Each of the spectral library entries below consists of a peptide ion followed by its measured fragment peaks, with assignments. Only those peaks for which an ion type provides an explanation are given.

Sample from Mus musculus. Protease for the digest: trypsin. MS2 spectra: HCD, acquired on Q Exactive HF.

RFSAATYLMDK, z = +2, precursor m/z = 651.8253
120.081	59	imm F
129.102	100	y1-H2O
130.086	54	y1-NH3
136.075	78	imm Y
147.112	90	y1
230.113	15	internal SAA
262.139	52	y2
393.179	30	y3
506.265	12	y4
634.333	28	b6
769.395	22	a7
797.389	51	b7
882.478	38	a8
910.475	41	b8
1156.543	33	b10
Est. probability: 99%